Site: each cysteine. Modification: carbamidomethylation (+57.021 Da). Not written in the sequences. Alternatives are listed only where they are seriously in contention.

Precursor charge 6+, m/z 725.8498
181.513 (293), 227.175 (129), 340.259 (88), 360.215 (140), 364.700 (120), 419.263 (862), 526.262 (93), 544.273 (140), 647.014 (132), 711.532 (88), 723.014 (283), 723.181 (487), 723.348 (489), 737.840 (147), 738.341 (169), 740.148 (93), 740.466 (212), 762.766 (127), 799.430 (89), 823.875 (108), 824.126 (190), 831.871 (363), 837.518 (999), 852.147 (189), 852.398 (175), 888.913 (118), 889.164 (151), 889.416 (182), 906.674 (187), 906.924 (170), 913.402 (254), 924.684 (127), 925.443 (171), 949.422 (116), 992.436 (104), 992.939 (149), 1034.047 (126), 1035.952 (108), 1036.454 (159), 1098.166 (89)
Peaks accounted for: 360.215 y6^2 | 737.840 y12^2 | 831.871 y14^2 +GM | 913.402 y15^2 +Y | 992.436 y17^2 +SA | 1035.952 y18^2 +S | 544.273 b5 | 799.430 b8 +LAA | 526.262 b5-18 | 723.014 p-17^6 | 723.181 p-17^6 iso1 | 723.348 p-17^6 iso2 | 738.341 y12^2 iso1 | 992.939 y17^2 iso1 | 1036.454 y18^2 iso1
Candidate sequences:
#1 QSVTQLAAFIEDFHLHSIEISSAYGMSDWHDDLKTAMR | 60%
Precursor neutral mass: 4349.055 Da

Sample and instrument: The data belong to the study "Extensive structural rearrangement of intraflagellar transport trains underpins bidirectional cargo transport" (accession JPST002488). The sample originates from Chlamydomonas reinhardtii. Conditions of this sample: strain: CC-4422 (dhc1b-3, mt+); genotype: dhc1b-3 temperature-sensitive dynein-2 heavy chain mutant; material: cilia; treatment: 34 °C for 10 hours, in situ DSSO cross-linking; medium: Tris-acetate-phosphate (TAP); extract: DSSO cross-linked peptides, size exclusion chromatography fraction; fraction: SEC A4. The peptides result from digestion with trypsin. Analysis was carried out on Orbitrap Eclipse.